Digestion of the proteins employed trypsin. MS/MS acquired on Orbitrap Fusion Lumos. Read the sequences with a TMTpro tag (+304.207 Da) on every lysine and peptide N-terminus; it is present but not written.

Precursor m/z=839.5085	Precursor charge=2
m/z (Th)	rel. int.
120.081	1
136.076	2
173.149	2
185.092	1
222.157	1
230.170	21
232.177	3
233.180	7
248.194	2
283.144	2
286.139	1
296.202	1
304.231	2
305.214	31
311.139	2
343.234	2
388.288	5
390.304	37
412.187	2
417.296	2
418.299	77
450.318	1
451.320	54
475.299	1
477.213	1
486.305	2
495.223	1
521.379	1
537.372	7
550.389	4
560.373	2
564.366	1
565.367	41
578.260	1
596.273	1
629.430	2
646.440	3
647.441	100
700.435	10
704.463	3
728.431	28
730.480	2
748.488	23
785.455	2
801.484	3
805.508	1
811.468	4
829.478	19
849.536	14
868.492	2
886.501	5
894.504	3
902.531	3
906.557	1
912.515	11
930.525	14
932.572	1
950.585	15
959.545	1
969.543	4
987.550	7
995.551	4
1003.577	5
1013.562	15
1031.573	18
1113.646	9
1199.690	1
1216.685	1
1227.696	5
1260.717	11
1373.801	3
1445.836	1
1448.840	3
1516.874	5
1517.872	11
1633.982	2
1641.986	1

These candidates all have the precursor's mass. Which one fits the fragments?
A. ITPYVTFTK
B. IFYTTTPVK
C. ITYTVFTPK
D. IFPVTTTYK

It is B, IFYTTTPVK. Matched ions (b and y): 4 for A, 15 for B, 4 for C and 6 for D.

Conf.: near certain, 99%
Interpreted peaks: y3 = 647.441 | b1 = 418.299 | y1 = 451.320 | b2 = 565.367 | a1 = 390.304 | tag ion = 305.214 | b3 = 728.431 | y4 = 748.488 | b4 = 829.478 | b6 = 1031.573 | b6-H2O = 1013.562 | y6 = 950.585 | b5 = 930.525 | y5 = 849.536 | b5-H2O = 912.515 | y8 = 1260.717 | a3 = 700.435 | y7 = 1113.646 | a2 = 537.372 | b8 = 1227.696 | a6 = 1003.577 | y2 = 550.389 | b4-H2O = 811.468 | a4 = 801.484 | a5 = 902.531 | y4-H2O = 730.480 | FY internal = 311.139 | FY-CO internal = 283.144 | y3-H2O = 629.430 | immonium Y = 136.076 | FYT internal = 412.187 | immonium F = 120.081 | y6-H2O = 932.572